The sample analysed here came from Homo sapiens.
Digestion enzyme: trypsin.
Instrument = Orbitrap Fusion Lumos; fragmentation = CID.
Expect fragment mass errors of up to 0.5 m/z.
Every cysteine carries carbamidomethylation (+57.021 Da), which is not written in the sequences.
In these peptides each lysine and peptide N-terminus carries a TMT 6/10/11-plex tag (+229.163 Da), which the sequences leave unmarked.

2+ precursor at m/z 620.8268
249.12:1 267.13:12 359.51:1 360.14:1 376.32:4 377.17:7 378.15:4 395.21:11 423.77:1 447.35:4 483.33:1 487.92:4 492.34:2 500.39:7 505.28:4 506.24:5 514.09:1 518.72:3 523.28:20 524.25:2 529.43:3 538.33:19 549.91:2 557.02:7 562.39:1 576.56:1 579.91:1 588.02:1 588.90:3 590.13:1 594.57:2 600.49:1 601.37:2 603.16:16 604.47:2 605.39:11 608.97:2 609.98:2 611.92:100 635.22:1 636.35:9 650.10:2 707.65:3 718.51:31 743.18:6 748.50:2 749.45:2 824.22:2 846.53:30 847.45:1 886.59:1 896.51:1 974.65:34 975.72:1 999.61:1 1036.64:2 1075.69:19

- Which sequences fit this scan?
  DFLLQQTM(+15.99) (confidence 0.99)

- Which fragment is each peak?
  611.92 precursor-H2O++; 974.65 b6; 718.51 b4; 846.53 b5; 523.28 y4; 1075.69 b7; 267.13 y2; 395.21 y3; 605.39 b3; 636.35 y5; 377.17 y3-H2O; 506.24 y4-NH3; 505.28 y4-H2O; 749.45 y6; 492.34 b2; 524.25 y4 13C; 975.72 b6 13C; 847.45 b5 13C

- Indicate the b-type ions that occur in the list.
  b2, b3, b4, b5, b6 and b7.